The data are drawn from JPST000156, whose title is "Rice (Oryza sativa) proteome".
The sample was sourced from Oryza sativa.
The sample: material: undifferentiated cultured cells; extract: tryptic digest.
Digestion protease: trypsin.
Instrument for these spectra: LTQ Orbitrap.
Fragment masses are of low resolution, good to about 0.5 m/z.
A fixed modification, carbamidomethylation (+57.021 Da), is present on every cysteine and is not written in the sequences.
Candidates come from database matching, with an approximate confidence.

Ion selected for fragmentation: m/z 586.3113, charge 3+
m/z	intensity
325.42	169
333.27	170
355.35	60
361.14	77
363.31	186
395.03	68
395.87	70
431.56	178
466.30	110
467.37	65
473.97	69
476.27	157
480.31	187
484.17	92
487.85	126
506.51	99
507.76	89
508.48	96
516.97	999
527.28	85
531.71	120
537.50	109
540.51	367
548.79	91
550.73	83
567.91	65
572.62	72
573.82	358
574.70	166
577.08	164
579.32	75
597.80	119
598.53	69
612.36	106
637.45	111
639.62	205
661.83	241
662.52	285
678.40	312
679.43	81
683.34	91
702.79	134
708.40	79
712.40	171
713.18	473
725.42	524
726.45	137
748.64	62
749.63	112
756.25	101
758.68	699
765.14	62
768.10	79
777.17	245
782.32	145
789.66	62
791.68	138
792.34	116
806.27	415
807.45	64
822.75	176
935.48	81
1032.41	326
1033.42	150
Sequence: IKSHQMPEQVVFWK
Assignment confidence: 99%
Elemental formula: C82H125N21O20S
Theoretical neutral mass: 1755.9130 Da
Intensity explained: 49%
Bond coverage: 11 of 13
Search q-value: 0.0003
Neutral mass: 1755.912 Da
Fragment matches: y2 333.27, b6^2+ 363.31, b4 466.30, b8^2+ 476.27, y3 480.31, y8^2+ 516.97, b9^2+ 540.51, y4 579.32, b11^2+ 639.62, y5 678.40, y5 iso1 679.43, b6-NH3 708.40, b12^2+ 713.18, b6 725.42, b6 iso1 726.45, y12^2+ 758.68, b13^2+ 806.27, y13^2+ 822.75, y7 935.48